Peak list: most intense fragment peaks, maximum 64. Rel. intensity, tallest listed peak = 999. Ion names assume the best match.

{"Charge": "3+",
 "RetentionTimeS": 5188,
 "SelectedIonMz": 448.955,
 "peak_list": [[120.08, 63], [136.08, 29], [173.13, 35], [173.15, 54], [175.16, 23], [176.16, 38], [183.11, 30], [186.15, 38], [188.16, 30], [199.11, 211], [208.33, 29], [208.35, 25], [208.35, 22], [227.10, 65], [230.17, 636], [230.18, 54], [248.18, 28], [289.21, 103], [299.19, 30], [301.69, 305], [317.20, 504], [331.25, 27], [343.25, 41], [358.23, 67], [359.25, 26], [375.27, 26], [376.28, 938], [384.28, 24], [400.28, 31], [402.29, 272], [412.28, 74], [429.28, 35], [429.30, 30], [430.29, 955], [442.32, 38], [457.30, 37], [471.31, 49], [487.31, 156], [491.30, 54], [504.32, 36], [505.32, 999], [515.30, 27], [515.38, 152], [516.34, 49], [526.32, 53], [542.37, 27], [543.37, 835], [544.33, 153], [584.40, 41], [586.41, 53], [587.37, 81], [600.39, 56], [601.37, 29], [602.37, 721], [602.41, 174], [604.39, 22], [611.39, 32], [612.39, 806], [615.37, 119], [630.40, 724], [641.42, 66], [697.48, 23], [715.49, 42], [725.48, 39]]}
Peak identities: y2+ = 505.32 | b2+ = 430.29 | y1+ = 376.28 | b3+ = 543.37 | b4-H2O+ = 612.39 | b4+ = 630.40 | y3+ = 602.37 | intact tag = 230.17 | b1+ = 317.20 | y3++ = 301.69 | a2+ = 402.29 | int. PE-CO = 199.11 | a4+ = 602.41 | y2-H2O+ = 487.31 | a3+ = 515.38 | a1+ = 289.21 | b2-H2O+ = 412.28 | y4++ = 358.23 | int. PE = 227.10 | b5-H2O+ = 725.48 | y1-NH3+ = 359.25
Match: [TMT6plex]-SLLSLPEK[TMT6plex] [near certain, 99%]
Modifications: a TMT 6/10/11-plex tag on the N-terminus and a TMT 6/10/11-plex tag on K8
Calculated monoisotopic mass: 1343.8430 Da
Explained intensity: 83%
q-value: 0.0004
Source protein: Cell division cycle and apoptosis regulator protein 1 (CCAR1, Q8IX12)
Residues: 789-796
Protein's organism: Homo sapiens
Neutral mass: 1343.843 Da

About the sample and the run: Species: Homo sapiens. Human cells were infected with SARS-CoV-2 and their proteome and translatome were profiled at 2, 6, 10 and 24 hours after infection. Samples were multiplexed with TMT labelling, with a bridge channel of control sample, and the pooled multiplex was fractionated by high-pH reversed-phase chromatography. Recorded for this sample: run type: fraction series; material: cells; fraction: 6. Proteins were proteolysed with trypsin. The fragmentation method was HCD, and the measurements were made on Q Exactive HF.